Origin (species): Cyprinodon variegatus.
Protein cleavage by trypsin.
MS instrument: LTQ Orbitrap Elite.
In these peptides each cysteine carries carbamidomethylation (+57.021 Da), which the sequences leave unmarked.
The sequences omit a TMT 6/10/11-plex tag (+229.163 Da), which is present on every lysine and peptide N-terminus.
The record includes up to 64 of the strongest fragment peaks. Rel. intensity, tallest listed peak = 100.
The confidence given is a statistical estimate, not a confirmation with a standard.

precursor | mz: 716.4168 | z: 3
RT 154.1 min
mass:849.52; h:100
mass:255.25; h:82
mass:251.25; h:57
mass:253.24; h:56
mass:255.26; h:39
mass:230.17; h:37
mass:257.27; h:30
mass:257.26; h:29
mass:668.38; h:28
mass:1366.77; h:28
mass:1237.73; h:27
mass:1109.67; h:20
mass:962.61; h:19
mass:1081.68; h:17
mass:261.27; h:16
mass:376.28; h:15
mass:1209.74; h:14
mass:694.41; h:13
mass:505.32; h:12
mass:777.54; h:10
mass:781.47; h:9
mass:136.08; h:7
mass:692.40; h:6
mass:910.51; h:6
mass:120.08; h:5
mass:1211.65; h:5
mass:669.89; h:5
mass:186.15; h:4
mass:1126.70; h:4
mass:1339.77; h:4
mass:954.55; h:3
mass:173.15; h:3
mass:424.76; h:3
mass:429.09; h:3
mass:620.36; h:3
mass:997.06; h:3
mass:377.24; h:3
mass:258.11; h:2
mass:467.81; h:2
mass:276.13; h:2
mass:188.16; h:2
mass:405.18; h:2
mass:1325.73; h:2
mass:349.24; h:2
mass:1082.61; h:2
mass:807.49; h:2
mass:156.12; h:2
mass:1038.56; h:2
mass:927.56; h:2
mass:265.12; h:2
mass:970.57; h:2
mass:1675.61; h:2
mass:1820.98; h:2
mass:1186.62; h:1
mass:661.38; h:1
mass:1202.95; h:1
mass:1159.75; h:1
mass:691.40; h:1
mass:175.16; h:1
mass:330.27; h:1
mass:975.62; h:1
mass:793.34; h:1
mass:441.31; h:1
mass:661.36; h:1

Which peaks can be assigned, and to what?
376.28,y1 +K
505.32,y2 +E
668.38,y3 +Y
781.47,y4 +I
910.51,y5 +E
1038.56,y6 +Q
377.24,b1 +F
849.52,b3 +KD
962.61,b4 +I
1109.67,b5 +F
1237.73,b6 +Q
1366.77,b7 +E
349.24,a1
1081.68,a5
1209.74,a6
405.18,internal-FQE
120.08,immonium F
136.08,immonium Y
230.17,whole tag

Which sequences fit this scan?
FKDIFQEIYEK (0.99)

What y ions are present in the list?
y1, y2, y3, y4, y5 and y6.

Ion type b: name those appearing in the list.
b1, b3, b4, b5, b6 and b7.

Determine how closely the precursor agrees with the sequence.
We calculate m/z 716.4167, so the error is +0.1 ppm.